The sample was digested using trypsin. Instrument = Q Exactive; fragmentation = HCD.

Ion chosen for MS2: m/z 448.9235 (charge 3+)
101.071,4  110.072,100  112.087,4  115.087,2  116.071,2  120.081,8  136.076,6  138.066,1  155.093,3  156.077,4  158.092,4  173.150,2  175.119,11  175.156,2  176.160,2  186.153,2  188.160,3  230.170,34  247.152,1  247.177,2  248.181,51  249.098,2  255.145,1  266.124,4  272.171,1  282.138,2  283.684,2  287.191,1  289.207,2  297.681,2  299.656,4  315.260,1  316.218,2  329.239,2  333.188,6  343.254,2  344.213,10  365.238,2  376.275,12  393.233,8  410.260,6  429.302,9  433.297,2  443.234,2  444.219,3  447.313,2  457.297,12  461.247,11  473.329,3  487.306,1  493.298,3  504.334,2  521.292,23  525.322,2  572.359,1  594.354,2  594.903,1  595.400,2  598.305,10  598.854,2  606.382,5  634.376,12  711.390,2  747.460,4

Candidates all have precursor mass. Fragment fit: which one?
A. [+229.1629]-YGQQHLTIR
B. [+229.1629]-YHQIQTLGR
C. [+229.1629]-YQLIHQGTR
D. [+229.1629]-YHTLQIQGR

Answer: C, [+229.1629]-YQLIHQGTR.

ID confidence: 0.99
Matched peaks:
y1	175.119
y3	333.188
y4	461.247
y5	598.305
y5++	299.656
y6	711.390
b1	393.233
b2	521.292
b3	634.376
b4	747.460
y1-NH3	158.092
y4-H2O	443.234
y4-NH3	444.219
a1	365.238
a2	493.298
a3	606.382
int(HQ)	266.124
immonium Q	101.071
immonium H	110.072
immonium R-NH3	112.087
immonium Y	136.076
intact tag	230.170